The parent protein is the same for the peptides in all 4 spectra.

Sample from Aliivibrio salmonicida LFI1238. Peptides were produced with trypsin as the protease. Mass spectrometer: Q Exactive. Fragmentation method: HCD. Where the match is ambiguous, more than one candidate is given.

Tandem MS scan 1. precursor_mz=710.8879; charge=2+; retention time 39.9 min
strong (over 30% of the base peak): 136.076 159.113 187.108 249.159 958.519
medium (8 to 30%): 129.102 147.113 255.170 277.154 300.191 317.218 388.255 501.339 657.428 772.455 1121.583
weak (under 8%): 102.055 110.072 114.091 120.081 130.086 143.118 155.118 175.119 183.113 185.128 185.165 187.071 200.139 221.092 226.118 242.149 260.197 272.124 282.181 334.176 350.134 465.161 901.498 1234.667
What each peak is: imm. E (102.055), y1-H2O (129.102), y1-NH3 (130.086), imm. Y (136.076), y1 (147.113), a2 (159.113), internal-LA (185.128), internal-GE (187.071), b2 (187.108), internal-YG (221.092), internal-LAG (242.149), internal-IY-CO (249.159), y2 (260.197), internal-DGV (272.124), internal-IY (277.154), b3-H2O (282.181), b3 (300.191), y3 (317.218), internal-IYG (334.176), internal-YGE (350.134), y4 (388.255), internal-YGED (465.161), y5 (501.339), y7 (657.428), y8 (772.455), y9 (901.498), y10 (958.519), y11 (1121.583), y12 (1234.667)
Peptide: SVIYGEDGVLAGLK
P(correct): 99%
Also possible: none close

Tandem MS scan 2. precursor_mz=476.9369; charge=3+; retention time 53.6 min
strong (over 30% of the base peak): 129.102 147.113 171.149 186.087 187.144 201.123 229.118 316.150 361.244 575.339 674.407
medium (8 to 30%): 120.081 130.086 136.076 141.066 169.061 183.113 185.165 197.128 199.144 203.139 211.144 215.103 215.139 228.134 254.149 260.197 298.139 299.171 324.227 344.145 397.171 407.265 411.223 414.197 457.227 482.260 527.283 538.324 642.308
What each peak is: y1-H2O (129.102), y1-NH3 (130.086), y1 (147.113), b2-NH3 (169.061), internal-VV-CO (171.149), b2 (186.087), internal-TL-CO (187.144), internal-TL-H2O (197.128), internal-VV (199.144), internal-LD-CO (201.123), internal-VD (215.103), internal-TL (215.139), internal-NL (228.134), internal-LD (229.118), y2 (260.197), internal-VDT-H2O (298.139), b3 (299.171), internal-VDT (316.150), internal-DID (344.145), y3 (361.244), b4-NH3 (397.171), b4 (414.197), internal-LDID (457.227), b5 (527.283), y5 (575.339), b6 (642.308), y6 (674.407)
Peptide: ANLDIDLVVDTLK
P(correct): 99%
Also possible: none close

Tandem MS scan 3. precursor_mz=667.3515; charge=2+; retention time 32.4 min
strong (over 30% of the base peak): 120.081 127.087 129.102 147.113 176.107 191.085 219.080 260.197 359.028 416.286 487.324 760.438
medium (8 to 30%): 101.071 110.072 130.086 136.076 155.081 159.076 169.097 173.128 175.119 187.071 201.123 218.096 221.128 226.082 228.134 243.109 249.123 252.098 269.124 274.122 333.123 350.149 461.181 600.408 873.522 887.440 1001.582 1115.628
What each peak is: imm. Q (101.071), y1-H2O (129.102), y1-NH3 (130.086), y1 (147.113), b2-CH4SO (155.081), a2 (191.085), b2 (219.080), internal-AGV (228.134), internal-NQ (243.109), y2 (260.197), b3-CH4SO (269.124), internal-IC[+57.0215] (274.122), b3 (333.123), y4 (416.286), b4 (461.181), y5 (487.324), y6 (600.408), y7 (760.438), y8 (873.522), y9 (1001.582), y10 (1115.628)
Peptide: M[+15.9949]ANQIC[+57.0215]IAGVLK
P(correct): 99%
Also possible: none close

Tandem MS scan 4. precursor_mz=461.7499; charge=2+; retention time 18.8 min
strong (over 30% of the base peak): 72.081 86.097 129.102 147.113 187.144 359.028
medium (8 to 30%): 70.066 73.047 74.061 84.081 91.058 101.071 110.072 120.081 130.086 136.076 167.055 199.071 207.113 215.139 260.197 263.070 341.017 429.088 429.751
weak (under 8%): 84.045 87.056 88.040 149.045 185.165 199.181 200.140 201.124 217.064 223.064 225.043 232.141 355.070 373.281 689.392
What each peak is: imm. V (72.081), imm. T (74.061), imm. K-NH3 (84.081), imm. L/I (86.097), imm. D (88.040), y1-H2O (129.102), y1-NH3 (130.086), y1 (147.113), b2-CH4SO (199.071), y2 (260.197), b2 (263.070), y3 (373.281), prec-CH4SO^2 (429.751)
Peptide: M[+15.9949]DTSVLIK
P(correct): 99%
Also possible: none close

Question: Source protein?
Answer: 6-phosphogluconate dehydrogenase, NAD-binding (VSAL_II0284, B6EQR0).

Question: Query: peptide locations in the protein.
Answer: SVIYGEDGVLAGLK (76-89), MANQICIAGVLK (175-186), ANLDIDLVVDTLK (198-210), MDTSVLIK (279-286).

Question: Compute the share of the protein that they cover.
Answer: Coverage: 47 of 292 residues, 16%.